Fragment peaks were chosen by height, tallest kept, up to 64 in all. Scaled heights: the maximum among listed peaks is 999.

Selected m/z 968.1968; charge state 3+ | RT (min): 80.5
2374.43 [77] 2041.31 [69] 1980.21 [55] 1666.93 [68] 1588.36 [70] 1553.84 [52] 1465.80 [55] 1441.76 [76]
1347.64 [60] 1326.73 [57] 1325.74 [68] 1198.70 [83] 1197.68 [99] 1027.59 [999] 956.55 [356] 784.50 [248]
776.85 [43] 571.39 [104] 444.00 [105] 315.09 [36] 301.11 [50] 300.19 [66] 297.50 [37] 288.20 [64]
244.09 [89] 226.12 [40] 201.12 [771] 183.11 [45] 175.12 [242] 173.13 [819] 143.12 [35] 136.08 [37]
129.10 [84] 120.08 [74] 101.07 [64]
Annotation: 175.12 = y1 | 288.20 = y2 | 571.39 = y5 | 784.50 = y7 | 956.55 = y9 | 1027.59 = y10 | 1197.68 = y12 | 1325.74 = y13 | 1553.84 = y15 | 1666.93 = y16 | 201.12 = b2 | 300.19 = b3 | 183.11 = b2-H2O | 173.13 = a2 | 244.09 = int(DQ) | 301.11 = int(DQG) | 101.07 = imm Q | 120.08 = imm F
Likeliest peptide: TVVTGIEM(+15.99)FNKLLDQGIAGDNVGLLLR (highly likely, 90%)
Elemental formula: C128H216N34O40S
Monoisotopic mass: 2901.5634 Da
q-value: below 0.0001

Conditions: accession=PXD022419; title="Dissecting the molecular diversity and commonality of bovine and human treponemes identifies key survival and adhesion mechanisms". The sample: material: cell pellet. Digestion was done with trypsin. Note that the instrument was Q Exactive.